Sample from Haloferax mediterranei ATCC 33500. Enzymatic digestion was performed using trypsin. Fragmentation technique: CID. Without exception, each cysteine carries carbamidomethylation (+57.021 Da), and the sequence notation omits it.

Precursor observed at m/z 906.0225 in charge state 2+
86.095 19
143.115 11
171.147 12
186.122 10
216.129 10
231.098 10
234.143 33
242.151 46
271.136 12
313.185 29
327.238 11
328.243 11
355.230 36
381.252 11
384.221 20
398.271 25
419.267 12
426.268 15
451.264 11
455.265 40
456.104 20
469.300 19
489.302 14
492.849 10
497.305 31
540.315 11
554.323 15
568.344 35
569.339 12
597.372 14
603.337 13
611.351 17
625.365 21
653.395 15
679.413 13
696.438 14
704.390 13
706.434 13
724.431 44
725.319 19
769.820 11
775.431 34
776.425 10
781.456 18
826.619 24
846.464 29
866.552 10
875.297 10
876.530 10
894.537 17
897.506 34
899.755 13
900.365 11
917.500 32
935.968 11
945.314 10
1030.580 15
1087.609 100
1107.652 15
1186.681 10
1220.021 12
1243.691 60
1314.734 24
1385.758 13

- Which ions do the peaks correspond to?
  Imm-L/I 86.095
y2 234.143
b3 242.151
internal-GLAA 313.185
a4 327.238
b4 355.230
a5 398.271
b5 426.268
y5 489.302
b6 497.305
b7 568.344
a8 597.372
y6 603.337
b8 625.365
a9 696.438
y7 704.390
b9-H2O 706.434
b9 724.431
y8 775.431
b10 781.456
y9 846.464
b11-H2O 876.530
b11 894.537
precursor-NH3²⁺ 897.506
y10 917.500
y11 1030.580
y12 1087.609
b14 1107.652
y13 1186.681
y14 1243.691
y15 1314.734
y16 1385.758

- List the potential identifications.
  {"AIGLAAAGVGLAAATNAALSK": "near certain"}

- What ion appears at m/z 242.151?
  Ion b3 is the peak at m/z 242.151: the first 3 residues (AIG), charge 1+.